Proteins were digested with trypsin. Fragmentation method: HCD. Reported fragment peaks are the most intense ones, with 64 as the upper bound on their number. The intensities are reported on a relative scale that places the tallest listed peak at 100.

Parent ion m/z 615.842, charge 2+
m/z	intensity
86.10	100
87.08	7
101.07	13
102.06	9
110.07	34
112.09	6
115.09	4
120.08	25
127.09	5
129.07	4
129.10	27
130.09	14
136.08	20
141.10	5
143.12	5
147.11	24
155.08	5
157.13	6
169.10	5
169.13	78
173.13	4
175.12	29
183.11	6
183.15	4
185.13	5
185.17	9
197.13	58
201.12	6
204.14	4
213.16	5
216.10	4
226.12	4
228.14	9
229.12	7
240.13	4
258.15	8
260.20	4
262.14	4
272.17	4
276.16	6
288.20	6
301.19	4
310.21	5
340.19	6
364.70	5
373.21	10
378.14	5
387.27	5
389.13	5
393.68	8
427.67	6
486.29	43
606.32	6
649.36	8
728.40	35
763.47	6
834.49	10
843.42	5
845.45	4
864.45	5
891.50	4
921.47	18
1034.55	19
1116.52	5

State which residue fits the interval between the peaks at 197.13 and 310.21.
That is a gap of 113.08, so it matches leucine or isoleucine (L/I) (residue mass 113.08).

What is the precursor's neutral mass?
Taking the proton mass 1.00728 off the m/z and then multiplying by 2 gives 1229.669 Da.

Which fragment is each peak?
147.11	y1 +K
486.29	y4 +PLE
649.36	y5 +Y
864.45	y7 +SQ
921.47	y8 +G
1034.55	y9 +I
197.13	b2 +PV
310.21	b3 +I
129.10	y1-H2O
130.09	y1-NH3
258.15	y2-H2O
169.13	a2
185.17	VI-CO internal
213.16	VI internal
216.10	SQ internal
340.19	PLE internal
86.10	L/I immonium
101.07	Q immonium
102.06	E immonium
136.08	Y immonium

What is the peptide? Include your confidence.
PVIGSQYPLEK
How sure: 0.99

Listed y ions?
y1, y4, y5, y7, y8 and y9.

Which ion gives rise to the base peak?
The ion L/I immonium gives the peak at m/z 86.10; it corresponds to the immonium ion of leucine or isoleucine.

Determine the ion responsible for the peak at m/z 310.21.
The ion b3 gives the peak at m/z 310.21; it corresponds to the first 3 residues (PVI), charge 1+.